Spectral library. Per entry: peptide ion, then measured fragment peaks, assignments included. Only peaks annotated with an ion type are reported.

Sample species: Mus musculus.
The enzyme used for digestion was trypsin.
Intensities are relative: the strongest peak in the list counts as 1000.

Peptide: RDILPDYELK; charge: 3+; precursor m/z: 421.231
102.06 : 34 (imm(E));
129.10 : 196 (y1-H2O);
130.09 : 100 (y1-NH3);
136.08 : 363 (imm(Y));
147.11 : 194 (y1);
185.09 : 47 (internal PD-CO);
199.18 : 86 (internal IL-CO);
213.09 : 197 (internal PD);
227.17 : 31 (internal IL);
242.19 : 38 (y2-H2O);
251.10 : 55 (internal DY-CO);
260.20 : 186 (y2);
272.14 : 642 (b2);
279.10 : 56 (internal DY);
293.11 : 76 (internal YE);
357.22 : 238 (a3);
371.23 : 73 (y3-H2O);
376.15 : 116 (internal PDY);
382.69 : 184 (y6 2+);
385.22 : 1000 (b3);
389.24 : 40 (y3);
406.20 : 29 (internal YEL);
408.14 : 79 (internal DYE);
498.30 : 335 (b4);
505.19 : 233 (internal PDYE);
552.30 : 165 (y4);
618.27 : 63 (internal PDYEL);
667.33 : 183 (y5);
710.38 : 38 (b6);
764.38 : 325 (y6)
Probability correct: 0.99

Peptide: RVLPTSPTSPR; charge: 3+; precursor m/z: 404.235
120.08 : 1000 (b2-NH3 2+);
158.09 : 114 (y1-NH3);
175.12 : 758 (y1);
255.15 : 116 (y2-NH3);
279.16 : 412 (y5 2+);
341.27 : 120 (a3);
359.20 : 170 (y3);
369.26 : 677 (b3);
460.25 : 548 (y4);
539.29 : 132 (y5-H2O);
557.30 : 713 (y5);
567.37 : 132 (b5);
644.33 : 135 (y6)
Probability correct: 0.99